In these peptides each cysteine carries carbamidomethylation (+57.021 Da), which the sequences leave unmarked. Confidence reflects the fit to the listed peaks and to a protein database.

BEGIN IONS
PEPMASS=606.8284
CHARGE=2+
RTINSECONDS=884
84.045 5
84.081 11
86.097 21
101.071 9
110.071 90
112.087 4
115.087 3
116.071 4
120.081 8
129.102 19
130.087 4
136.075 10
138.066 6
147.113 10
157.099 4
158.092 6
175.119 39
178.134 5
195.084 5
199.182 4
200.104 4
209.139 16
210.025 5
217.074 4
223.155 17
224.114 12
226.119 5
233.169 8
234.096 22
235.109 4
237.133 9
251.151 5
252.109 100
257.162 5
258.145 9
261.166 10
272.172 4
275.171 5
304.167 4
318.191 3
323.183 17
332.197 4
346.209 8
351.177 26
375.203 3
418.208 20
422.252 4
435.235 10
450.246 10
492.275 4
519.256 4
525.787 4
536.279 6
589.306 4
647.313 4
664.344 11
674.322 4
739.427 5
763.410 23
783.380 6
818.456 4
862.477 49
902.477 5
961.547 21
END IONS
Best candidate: GGHVVVQTPYR, confident
PTMs: none | Calculated monoisotopic mass: 1211.6411 Da | Mass error: +0.9 ppm | Bonds covered: 7 of 10 | Stretches of unproven order: G1-H3, P9-Y10
Fragment annotation: 84.05 -> Q-NH3 immonium; 101.07 -> Q immonium; 110.07 -> H immonium; 112.09 -> R-NH3 immonium; 136.08 -> Y immonium; 158.09 -> y1-NH3; 175.12 -> y1; 209.14 -> int(HV-CO); 224.11 -> a3; 234.10 -> b3-H2O; 237.13 -> int(HV); 252.11 -> b3; 323.18 -> a4; 351.18 -> b4; 418.21 -> y3-NH3; 422.25 -> a5; 435.24 -> y3; 450.25 -> b5; 519.26 -> y4-NH3; 536.28 -> y4; 647.31 -> y5-NH3; 664.34 -> y5; 763.41 -> y6; 862.48 -> y7; 961.55 -> y8

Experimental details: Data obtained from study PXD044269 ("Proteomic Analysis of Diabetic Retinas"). The sample analysed here came from Mus musculus. The proteins underwent trypsin digestion. Measured on LTQ Orbitrap Velos (HCD).